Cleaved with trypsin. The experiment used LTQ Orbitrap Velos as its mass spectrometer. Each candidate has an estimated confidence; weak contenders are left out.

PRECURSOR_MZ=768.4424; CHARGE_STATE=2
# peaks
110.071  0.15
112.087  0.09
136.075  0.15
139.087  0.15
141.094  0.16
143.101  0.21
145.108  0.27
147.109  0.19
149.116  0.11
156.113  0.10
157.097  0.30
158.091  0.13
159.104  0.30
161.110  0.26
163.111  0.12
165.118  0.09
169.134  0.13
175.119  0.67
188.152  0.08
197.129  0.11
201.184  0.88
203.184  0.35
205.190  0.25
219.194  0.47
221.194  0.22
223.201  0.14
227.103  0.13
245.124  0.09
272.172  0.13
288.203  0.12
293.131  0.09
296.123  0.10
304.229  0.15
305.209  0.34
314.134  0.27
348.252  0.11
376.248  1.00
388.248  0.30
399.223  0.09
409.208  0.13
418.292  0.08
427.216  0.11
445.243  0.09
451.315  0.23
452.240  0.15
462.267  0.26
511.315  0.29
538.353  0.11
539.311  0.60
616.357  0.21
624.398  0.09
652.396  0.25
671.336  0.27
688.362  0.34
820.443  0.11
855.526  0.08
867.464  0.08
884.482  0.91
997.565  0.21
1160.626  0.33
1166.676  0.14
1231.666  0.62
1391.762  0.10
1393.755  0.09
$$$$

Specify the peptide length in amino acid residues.
Length: 11 residues.

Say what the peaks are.
112.087 [imm R-NH3]; 136.075 [imm Y]; 158.091 [y1-NH3]; 175.119 [y1]; 245.124 [y2-NH3]; 296.123 [int(PES-H2O)]; 314.134 [int(PES)]; 348.252 [a1]; 376.248 [b1]; 427.216 [int(PESI)]; 445.243 [y4-NH3]; 462.267 [y4]; 511.315 [a2]; 539.311 [b2]; 624.398 [a3]; 652.396 [b3]; 671.336 [y6-NH3]; 688.362 [y6]; 867.464 [y8-NH3]; 884.482 [y8]; 997.565 [y9]; 1160.626 [y10]

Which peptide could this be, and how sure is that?
* [+304.2054]-AYIPVPESISR (prob. 0.99)

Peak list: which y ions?
y1, y4, y6, y8, y9 and y10.

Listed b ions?
b1, b2 and b3.

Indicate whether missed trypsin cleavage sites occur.
Missed cleavages: none.

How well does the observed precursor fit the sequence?
m/z (calc) = 768.4404; error = +2.6 ppm.